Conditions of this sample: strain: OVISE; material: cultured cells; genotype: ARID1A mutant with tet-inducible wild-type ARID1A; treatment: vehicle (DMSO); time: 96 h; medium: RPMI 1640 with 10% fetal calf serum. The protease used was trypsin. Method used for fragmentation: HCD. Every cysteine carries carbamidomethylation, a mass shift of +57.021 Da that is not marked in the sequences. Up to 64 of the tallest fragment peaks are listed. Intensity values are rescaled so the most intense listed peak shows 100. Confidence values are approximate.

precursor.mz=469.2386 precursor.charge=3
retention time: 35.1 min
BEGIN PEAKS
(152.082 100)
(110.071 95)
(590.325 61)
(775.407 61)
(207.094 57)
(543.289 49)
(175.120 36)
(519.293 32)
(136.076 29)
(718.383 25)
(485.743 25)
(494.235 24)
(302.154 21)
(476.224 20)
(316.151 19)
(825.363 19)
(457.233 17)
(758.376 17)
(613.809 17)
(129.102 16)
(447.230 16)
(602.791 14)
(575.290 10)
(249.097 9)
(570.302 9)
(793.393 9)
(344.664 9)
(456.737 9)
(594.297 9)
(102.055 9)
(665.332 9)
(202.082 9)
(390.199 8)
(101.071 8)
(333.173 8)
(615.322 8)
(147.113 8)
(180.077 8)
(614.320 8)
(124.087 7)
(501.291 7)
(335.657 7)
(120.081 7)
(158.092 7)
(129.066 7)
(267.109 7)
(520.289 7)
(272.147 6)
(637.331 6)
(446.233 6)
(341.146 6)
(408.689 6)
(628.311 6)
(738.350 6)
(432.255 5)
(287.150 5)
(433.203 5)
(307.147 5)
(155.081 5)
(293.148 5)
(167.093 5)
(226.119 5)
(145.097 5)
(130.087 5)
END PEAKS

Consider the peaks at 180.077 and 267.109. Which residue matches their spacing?
The gap equals 87.032 and corresponds to serine (S), which has a residue mass of 87.032.

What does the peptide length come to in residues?
Number of residues: 14.

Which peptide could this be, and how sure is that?
1) (+42.01)-HSGIGHGQASSAVR [secure, 99%]

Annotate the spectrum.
{"a1": 152.082, "imm. H": 110.071, "y6": 590.325, "y8": 775.407, "y1": 175.120, "y5": 519.293, "y7": 718.383, "b5": 494.235, "b5-18": 476.224, "b6^2": 316.151, "y8-17": 758.376, "y13^2": 613.809, "b2-18": 249.097, "y12^2": 570.302, "b7^2": 344.664, "y9^2": 456.737, "imm. Q": 101.071, "b1": 180.077, "b7-18^2": 335.657, "y1-17": 158.092, "b2": 267.109, "b8^2": 408.689, "y4": 432.255, "y6-17^2": 287.150, "b6-18^2": 307.147}

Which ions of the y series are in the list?
y1, y4, y5, y6, y7, y8, y9, y12 and y13.